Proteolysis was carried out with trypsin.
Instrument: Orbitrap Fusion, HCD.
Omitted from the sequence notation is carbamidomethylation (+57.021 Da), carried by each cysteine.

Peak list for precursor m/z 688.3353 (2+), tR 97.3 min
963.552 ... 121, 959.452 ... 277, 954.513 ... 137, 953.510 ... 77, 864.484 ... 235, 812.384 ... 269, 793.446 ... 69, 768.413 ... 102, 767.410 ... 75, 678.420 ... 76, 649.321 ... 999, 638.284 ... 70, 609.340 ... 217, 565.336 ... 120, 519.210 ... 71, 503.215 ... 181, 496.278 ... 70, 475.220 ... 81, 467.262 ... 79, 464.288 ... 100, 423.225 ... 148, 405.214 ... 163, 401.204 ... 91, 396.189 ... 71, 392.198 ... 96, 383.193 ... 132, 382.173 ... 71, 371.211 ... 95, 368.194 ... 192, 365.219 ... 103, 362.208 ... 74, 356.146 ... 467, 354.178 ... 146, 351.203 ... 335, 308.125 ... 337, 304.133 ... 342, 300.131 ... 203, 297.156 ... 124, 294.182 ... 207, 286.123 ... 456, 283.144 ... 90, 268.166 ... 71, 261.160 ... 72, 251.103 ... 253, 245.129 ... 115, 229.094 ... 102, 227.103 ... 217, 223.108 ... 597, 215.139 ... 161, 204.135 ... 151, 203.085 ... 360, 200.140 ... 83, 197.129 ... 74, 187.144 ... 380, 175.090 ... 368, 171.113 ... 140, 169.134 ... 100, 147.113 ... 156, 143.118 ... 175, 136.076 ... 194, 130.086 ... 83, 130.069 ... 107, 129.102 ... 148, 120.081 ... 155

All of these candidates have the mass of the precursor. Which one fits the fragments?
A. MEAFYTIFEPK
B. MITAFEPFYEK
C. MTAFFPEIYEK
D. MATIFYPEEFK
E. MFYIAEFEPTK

Choice D, MATIFYPEEFK. Count of matched b and y ions: 1 for A, 4 for B, 2 for C, 8 for D and 1 for E.

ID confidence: 99%
Fragment assignments: 120.081 = F immonium, 129.102 = y1-H2O, 130.086 = y1-NH3, 136.076 = Y immonium, 147.113 = y1, 175.090 = a2, 203.085 = b2, 286.123 = b3-H2O, 294.182 = y2, 304.133 = b3, 356.146 = internal-PEE, 362.208 = internal-TIF, 405.214 = y3-H2O, 423.225 = y3, 503.215 = internal-PEEF, 519.210 = internal-YPEE, 649.321 = y5, 812.384 = y6, 959.452 = y7
Probable second peptide in the scan: IGGNAVADITIFGK/2 at m/z 688.38, with 171.113 = b2, 204.135 = y2, 351.203 = y3, 464.288 = y4, 565.336 = y5, 678.420 = y6, 793.446 = y7, 864.484 = y8, 963.552 = y9